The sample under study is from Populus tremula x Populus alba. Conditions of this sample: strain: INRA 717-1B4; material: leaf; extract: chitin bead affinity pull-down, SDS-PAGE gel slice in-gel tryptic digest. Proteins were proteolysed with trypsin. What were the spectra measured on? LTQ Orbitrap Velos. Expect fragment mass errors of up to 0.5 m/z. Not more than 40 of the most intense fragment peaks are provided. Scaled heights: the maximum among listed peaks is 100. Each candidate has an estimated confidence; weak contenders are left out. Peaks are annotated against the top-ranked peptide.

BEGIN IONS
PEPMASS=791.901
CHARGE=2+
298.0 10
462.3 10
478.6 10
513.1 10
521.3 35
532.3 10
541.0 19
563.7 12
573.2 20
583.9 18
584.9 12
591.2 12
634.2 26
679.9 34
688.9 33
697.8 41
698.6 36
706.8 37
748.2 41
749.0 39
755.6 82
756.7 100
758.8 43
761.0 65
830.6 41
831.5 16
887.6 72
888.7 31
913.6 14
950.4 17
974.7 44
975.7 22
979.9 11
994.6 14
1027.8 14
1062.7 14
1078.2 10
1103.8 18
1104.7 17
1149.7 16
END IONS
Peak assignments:
521.3 → y5
830.6 → y8 +PVI
887.6 → y9 +G
974.7 → y10 +S
1103.8 → y11 +E
1062.7 → b11
1149.7 → b12 +S
462.3 → b5-18
591.2 → b6-18
831.5 → y8 isotope
888.7 → y9 isotope
975.7 → y10 isotope
Hits:
1. STFGSESGPVISSISK	high
Modifications: none
Calculated mass: 1581.7886 Da
Matched intensity: 29%
Observed mass: 1581.787 Da
Residues the ladder does not order: S1-S5, P9-I11, S13-K16